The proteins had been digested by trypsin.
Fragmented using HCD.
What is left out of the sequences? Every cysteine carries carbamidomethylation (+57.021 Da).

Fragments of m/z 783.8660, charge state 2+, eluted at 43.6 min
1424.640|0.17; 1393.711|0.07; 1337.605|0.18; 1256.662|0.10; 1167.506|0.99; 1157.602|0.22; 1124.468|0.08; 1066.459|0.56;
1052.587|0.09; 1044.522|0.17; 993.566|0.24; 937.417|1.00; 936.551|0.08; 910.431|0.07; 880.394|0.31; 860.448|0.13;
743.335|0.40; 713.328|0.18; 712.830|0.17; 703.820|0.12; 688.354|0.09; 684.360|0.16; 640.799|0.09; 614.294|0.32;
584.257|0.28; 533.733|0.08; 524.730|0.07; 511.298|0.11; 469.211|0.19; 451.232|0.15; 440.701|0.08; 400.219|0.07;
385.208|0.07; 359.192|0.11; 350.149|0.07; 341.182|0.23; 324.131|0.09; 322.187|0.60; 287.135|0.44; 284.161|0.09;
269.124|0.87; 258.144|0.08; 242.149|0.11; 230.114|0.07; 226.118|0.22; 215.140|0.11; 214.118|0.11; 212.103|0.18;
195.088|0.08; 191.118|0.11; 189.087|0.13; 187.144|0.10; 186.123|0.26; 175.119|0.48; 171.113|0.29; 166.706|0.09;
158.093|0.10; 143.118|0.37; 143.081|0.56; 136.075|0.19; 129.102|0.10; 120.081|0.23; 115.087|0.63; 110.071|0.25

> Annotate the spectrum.
  110.071 immonium H
  115.087 a_1
  120.081 immonium F
  136.075 immonium Y
  143.081 b_1
  143.118 int GL-CO
  158.093 y_1-NH3
  171.113 int GL
  175.119 y_1
  187.144 int LT-CO
  195.088 int GH
  212.103 b_2-H2O
  215.140 int LT
  230.114 b_2
  258.144 int SGL
  269.124 b_3-H2O
  287.135 b_3
  322.187 y_2
  324.131 int EGH
  359.192 int SGLT
  400.219 b_4
  440.701 y_6 2+
  451.232 y_3
  469.211 y_7 2+
  524.730 y_8-H2O 2+
  533.733 y_8 2+
  584.257 y_9 2+
  614.294 y_4
  640.799 y_10 2+
  703.820 y_12-H2O 2+
  712.830 y_12 2+
  713.328 y_12 2+ iso1
  743.335 y_5
  880.394 y_6
  937.417 y_7
  1066.459 y_8
  1167.506 y_9
  1337.605 y_11
  1424.640 y_12

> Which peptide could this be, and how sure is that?
(+43.01)-VSGLTEGHEYEFR - 99%